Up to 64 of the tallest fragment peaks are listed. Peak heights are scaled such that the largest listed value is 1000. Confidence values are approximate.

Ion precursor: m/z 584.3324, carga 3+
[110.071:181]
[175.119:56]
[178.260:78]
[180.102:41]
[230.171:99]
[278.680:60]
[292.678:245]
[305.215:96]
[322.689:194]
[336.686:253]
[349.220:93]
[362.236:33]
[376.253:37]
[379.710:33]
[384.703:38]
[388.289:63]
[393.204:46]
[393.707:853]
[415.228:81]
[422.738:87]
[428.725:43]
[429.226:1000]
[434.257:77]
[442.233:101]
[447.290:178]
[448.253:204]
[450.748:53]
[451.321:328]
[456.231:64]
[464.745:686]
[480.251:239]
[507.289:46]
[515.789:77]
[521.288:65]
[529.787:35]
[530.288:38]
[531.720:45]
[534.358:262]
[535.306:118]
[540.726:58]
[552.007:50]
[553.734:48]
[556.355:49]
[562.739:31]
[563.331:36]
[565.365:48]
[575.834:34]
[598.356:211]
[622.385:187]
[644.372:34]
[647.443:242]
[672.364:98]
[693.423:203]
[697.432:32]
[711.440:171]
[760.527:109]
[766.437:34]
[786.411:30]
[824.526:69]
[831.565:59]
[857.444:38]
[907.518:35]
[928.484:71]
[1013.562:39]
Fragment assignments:
- 451.32: y1
- 565.37: y2
- 622.39: y3
- 693.42: y4
- 907.52: y6
- 376.25: b1
- 447.29: b2
- 292.68: b3(2+)
- 697.43: b4
- 349.22: b4(2+)
- 422.74: b5(2+)
- 480.25: b6(2+)
- 529.79: b7(2+)
- 556.36: a3
- 110.07: imm. H
- 305.22: cleaved tag
- 530.29: b7(2+)+i
Putative peptide: [+304.2071]-AAHLM[+15.9949]DVAGNK[+304.2071]
How sure: 99%
Close rivals: none
Modifications: a TMTpro tag on the N-terminus, oxidation on M5 and a TMTpro tag on K11
Share of listed intensity explained: 25%
Cleavages seen: 10 of 10
Observed mass: 1749.975 Da
Order taken from the database: none
Likely also present: [+304.2071]-ETHNAAIIM[+15.9949]K[+304.2071] (3+, m/z 584.67): b2 535.31, y2 598.36, b3 672.36, y3 711.44, b4 786.41, y4 824.53, b5 857.44, b6 928.48

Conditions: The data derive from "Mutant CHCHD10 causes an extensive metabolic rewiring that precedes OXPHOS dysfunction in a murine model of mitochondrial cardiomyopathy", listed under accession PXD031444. This one is from Mus musculus. Conditions of this sample: material: heart. The proteins were cleaved with trypsin. Note that the data were acquired on Orbitrap Fusion Lumos with HCD fragmentation.